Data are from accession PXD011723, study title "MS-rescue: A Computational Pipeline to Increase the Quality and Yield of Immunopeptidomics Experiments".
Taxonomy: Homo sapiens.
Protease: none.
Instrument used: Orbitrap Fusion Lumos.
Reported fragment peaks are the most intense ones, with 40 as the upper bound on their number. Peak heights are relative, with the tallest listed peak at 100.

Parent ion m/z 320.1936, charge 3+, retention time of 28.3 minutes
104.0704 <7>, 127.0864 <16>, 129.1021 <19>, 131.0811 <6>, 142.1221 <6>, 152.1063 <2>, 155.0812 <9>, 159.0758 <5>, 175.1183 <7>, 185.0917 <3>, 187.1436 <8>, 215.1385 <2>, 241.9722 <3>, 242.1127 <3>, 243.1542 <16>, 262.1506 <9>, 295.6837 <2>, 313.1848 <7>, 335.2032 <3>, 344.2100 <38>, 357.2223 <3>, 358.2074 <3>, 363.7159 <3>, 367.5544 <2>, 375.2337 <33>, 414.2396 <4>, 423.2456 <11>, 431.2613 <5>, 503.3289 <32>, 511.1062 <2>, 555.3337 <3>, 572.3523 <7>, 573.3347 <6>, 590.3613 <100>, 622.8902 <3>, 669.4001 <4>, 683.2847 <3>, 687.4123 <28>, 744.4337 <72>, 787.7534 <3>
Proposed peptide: ITGPSKLSR (0.99)
Precursor error: -1.8 ppm
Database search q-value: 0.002
From protein: Nuclear receptor corepressor 1 (NCOR1, O75376)
Protein's organism: Homo sapiens
Ion assignments: {"590.3613": "y5", "744.4337": "y7", "344.2100": "y6²⁺", "375.2337": "y3", "503.3289": "y4", "687.4123": "y6", "127.0864": "int GP-CO", "423.2456": "y8²⁺", "262.1506": "y2", "155.0812": "int GP", "187.1436": "a2", "313.1848": "int PSK", "572.3523": "y5-H2O", "175.1183": "y1", "573.3347": "y5-NH3", "131.0811": "int TG-CO", "159.0758": "int TG", "669.4001": "y6-H2O", "414.2396": "y8-H2O²⁺", "185.0917": "int PS", "363.7159": "y7-H2O²⁺", "242.1127": "int GPS", "357.2223": "y3-H2O", "335.2032": "y6-H2O²⁺", "358.2074": "y3-NH3", "295.6837": "y5²⁺", "215.1385": "b2"}